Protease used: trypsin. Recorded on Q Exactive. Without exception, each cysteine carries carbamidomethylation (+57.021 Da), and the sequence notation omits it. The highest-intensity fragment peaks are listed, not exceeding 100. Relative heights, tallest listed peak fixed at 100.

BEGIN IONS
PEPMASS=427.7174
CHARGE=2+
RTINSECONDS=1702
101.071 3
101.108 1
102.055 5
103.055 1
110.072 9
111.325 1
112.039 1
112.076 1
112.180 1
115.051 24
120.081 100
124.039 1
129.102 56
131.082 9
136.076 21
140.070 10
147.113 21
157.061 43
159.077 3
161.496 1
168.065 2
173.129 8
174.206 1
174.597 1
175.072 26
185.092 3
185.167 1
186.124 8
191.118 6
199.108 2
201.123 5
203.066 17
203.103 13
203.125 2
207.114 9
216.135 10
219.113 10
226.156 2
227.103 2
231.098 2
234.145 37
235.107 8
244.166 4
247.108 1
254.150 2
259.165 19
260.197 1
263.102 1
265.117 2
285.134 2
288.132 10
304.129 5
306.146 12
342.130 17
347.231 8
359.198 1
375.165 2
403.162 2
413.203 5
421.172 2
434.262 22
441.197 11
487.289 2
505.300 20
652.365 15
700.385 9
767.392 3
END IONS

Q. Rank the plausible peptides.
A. SDFASLSK
Probability correct: 0.99
Competing matches: none in contention

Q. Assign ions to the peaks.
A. 101.108 imm K; 120.081 imm F; 129.102 y1-H2O; 131.082 internal-AS-CO; 147.113 y1; 159.077 internal-AS; 173.129 internal-SL-CO; 175.072 a2; 191.118 internal-FA-CO; 201.123 internal-SL; 203.066 b2; 216.135 y2-H2O; 219.113 internal-FA; 234.145 y2; 235.107 internal-DF-CO; 263.102 internal-DF; 288.132 internal-FAS-H2O; 306.146 internal-FAS; 347.231 y3; 403.162 b4-H2O; 421.172 b4; 434.262 y4; 487.289 y5-H2O; 505.300 y5; 652.365 y6; 767.392 y7

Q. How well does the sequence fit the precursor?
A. We calculate m/z 427.7164, so the error is +2.5 ppm.

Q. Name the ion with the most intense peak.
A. Peak at m/z 120.081, assigned imm F: the immonium ion of phenylalanine.

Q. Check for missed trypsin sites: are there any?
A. No missed cleavages.

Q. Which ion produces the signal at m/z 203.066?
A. You are looking at b2 at m/z 203.066, which corresponds to the first 2 residues (SD), charge 1+.